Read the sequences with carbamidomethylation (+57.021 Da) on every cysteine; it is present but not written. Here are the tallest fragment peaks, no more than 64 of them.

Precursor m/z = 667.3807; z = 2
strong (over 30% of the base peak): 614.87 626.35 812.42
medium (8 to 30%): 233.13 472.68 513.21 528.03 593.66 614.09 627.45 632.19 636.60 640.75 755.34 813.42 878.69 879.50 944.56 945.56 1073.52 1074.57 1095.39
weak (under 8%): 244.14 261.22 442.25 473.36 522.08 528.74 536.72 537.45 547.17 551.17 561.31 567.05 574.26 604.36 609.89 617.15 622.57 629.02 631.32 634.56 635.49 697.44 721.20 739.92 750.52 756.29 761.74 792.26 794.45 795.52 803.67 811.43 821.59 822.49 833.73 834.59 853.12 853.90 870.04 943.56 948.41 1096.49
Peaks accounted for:
mz,ion
442.25,y3 +NFR[Label:13C(6)]
513.21,y4 +A
626.35,y5 +L
755.34,y6 +E
812.42,y7 +G
944.56,y8 +K[Label:2H(4)]
472.68,y8^2
1073.52,y9 +E
593.66,y10^2 +L
261.22,b2 +FL
794.45,y7-H2O
561.31,b5-H2O
233.13,a2
627.45,y5 iso1
756.29,y6 iso1
813.42,y7 iso1
945.56,y8 iso1
1074.57,y9 iso1
Suggested sequence: FLEK[Label:2H(4)]GELANFR[Label:13C(6)] (99%)
Modifications: a SILAC label on K4 and a heavy SILAC label on R11; Elemental formula: C55[13C]6H90[2H]4N16O17; Theoretical neutral mass: 1332.7435 Da; Bonds covered: 8 of 10; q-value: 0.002; Stretches of unproven order: N9-R11

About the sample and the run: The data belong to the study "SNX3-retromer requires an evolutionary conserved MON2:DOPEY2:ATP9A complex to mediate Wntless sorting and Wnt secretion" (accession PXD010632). The sample was obtained from Homo sapiens. The digesting enzyme was trypsin. Fragment spectra were generated by CID and measured on LTQ Orbitrap Velos. Expect fragment mass errors of up to 0.5 m/z.